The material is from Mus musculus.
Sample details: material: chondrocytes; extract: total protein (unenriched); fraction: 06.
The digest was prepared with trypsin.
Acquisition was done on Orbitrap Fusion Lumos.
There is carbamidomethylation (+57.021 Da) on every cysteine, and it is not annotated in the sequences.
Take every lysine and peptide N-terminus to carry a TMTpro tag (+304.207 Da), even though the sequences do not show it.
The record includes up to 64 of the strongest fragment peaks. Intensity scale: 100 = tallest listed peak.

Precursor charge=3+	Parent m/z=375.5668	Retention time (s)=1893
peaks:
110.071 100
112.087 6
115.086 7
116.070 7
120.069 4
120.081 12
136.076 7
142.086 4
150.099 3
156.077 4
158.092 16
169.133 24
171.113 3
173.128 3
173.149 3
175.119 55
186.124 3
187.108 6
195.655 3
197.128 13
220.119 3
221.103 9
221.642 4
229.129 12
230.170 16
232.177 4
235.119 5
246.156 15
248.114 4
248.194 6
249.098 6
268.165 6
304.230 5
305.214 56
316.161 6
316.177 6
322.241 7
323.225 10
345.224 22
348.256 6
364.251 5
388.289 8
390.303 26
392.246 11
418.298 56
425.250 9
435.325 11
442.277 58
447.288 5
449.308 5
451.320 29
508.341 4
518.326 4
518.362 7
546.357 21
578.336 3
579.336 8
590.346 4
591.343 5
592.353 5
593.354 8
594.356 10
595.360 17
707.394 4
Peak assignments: [(175.119, "y1 +R"), (246.156, "y2 +A"), (345.224, "y3 +V"), (442.277, "y4 +P"), (221.642, "y4 2+"), (579.336, "y5 +H"), (707.394, "y6 +Q"), (418.298, "b1 +L"), (546.357, "b2 +Q"), (158.092, "y1-NH3"), (229.129, "y2-NH3"), (425.250, "y4-NH3"), (390.303, "a1"), (518.362, "a2"), (169.133, "int. PV-CO"), (171.113, "int. VA"), (197.128, "int. PV"), (235.119, "int. HP"), (268.165, "int. PVA"), (110.071, "imm H"), (112.087, "imm R-NH3"), (305.214, "tag ion")]
Ranking:
1. LQHPVAR, confident
Formula: C44[13C]7H86N14[15N]2O12
Theoretical neutral mass: 1123.6787 Da
Precursor mass error: -0.1 ppm
Bond coverage: 6 of 6
Protein: Transforming acidic coiled-coil-containing protein 2 (Tacc2, Q9JJG0)
Precursor neutral mass: 1123.679 Da
Order not shown by the fragments: none